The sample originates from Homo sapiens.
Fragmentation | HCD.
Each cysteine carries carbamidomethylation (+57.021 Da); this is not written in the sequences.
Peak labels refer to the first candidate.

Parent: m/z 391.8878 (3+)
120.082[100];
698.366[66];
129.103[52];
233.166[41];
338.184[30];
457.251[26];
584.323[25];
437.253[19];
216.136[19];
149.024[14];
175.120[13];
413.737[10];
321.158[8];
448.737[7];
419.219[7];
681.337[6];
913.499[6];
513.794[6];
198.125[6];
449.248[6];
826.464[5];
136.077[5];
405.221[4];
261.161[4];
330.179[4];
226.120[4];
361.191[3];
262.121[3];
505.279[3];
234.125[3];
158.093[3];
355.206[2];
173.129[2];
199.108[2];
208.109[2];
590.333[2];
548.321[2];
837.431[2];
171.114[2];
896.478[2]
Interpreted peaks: y1 +R at 175.120; y2 +Y at 338.184; y3 +V at 437.253; y4 +F at 584.323; y5 +N at 698.366; y6 +K at 826.464; y6²⁺ at 413.737; y7 +S at 913.499; y7²⁺ at 457.251; y8²⁺ +I at 513.794; b2 +FI at 261.161; b5 +SKN at 590.333; y1-NH3 at 158.093; y2-NH3 at 321.158; y5-NH3 at 681.337; y6-NH3²⁺ at 405.221; y7-NH3²⁺ at 448.737; y8-NH3²⁺ at 505.279; b3-H2O at 330.179; a2 at 233.166; internal SK-H2O at 198.125; internal SK at 216.136; internal NF-CO at 234.125; internal NF at 262.121; internal NFV at 361.191; immonium F at 120.082; immonium Y at 136.077
Plausible peptides:
* FISKNFVYR 99%
Modifications: none
Elemental formula: C57H84N14O13
Calculated monoisotopic mass: 1172.6342 Da
Share of listed intensity explained: 81%
Backbone bonds with an ion: 8 of 8
Protein: tRNA wybutosine-synthesizing protein 5 (TYW5, A2RUC4)
Protein's organism: Homo sapiens
Order not fixed by the main ion series: none